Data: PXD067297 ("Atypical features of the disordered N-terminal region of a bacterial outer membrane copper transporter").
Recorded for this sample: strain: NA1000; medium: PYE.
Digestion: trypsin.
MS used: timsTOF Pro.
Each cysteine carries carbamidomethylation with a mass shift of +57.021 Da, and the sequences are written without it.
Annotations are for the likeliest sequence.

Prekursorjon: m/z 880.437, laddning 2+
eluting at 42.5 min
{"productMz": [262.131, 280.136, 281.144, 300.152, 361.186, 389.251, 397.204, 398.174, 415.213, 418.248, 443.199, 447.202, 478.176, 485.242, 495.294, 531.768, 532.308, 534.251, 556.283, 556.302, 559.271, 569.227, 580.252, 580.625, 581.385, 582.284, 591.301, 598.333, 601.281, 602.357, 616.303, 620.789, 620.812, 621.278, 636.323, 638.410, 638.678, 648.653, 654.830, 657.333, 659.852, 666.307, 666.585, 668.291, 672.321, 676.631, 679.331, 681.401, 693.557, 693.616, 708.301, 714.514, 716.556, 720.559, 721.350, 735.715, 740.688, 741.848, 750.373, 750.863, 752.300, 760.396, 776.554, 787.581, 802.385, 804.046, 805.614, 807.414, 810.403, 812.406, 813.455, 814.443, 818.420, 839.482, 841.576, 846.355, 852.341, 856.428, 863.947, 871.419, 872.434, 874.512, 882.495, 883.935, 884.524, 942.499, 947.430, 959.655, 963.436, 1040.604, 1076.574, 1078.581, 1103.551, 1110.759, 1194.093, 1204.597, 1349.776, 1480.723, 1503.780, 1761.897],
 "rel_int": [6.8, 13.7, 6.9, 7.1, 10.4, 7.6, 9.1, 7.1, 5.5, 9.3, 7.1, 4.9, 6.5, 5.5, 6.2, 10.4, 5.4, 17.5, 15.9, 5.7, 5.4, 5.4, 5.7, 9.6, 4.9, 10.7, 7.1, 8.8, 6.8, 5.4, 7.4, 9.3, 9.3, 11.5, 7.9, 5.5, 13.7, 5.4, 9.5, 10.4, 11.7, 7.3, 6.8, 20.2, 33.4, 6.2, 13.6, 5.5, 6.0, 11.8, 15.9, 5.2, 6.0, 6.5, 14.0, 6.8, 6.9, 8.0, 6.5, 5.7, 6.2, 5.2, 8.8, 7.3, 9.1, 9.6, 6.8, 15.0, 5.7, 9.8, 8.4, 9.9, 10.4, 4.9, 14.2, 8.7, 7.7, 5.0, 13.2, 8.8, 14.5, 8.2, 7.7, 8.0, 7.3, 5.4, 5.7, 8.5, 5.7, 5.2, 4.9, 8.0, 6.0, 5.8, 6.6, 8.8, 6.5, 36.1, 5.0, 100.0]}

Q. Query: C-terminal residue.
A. E, glutamate.

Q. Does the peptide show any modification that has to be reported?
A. Modifications to report: none.

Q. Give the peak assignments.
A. 447.202 (y4); 657.333 (y6 +PI); 813.455 (y7 +R); 942.499 (y8 +E); 1204.597 (y10 +DF); 1480.723 (y12 +YL); 280.136 (b3 +AAH); 443.199 (b4 +Y); 556.283 (b5 +L); 947.430 (b8 +DFE); 750.373 (b13++); 262.131 (b3-H2O); 741.848 (b13-NH3++); 871.419 (p-H2O++)

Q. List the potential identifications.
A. AAHYLDFERPIADLE (almost certain, 99%)

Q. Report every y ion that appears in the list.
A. y4, y6, y7, y8, y10 and y12.